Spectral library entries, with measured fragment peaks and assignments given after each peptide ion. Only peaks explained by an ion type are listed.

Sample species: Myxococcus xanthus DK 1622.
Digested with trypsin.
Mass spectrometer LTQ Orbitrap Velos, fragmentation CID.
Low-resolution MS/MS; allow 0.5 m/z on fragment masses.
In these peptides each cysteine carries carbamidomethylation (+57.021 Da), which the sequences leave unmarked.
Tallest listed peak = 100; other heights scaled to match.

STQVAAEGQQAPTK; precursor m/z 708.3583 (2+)
1) [317.14, 13] b3
2) [345.22, 80] y3
3) [416.23, 62] y4 or b4
4) [456.25, 17] y9-18^2+
5) [487.29, 21] b5
6) [544.33, 15] y5
7) [558.31, 17] b6
8) [614.41, 29] y12^2+
9) [669.27, 21] b7-18
10) [672.24, 26] y6
11) [687.33, 32] b7
12) [688.29, 14] b7 isotope
13) [699.36, 12] precursor-18^2+
14) [729.37, 64] y7
15) [730.56, 22] y7 isotope
16) [858.51, 42] y8
17) [859.63, 19] y8 isotope
18) [929.52, 67] y9
19) [930.55, 22] y9 isotope
20) [982.58, 11] y10-18 or b10-18
21) [1000.51, 100] y10
22) [1001.70, 38] y10 isotope
23) [1071.52, 80] b11
24) [1072.54, 37] b11 isotope
P(correct): 99%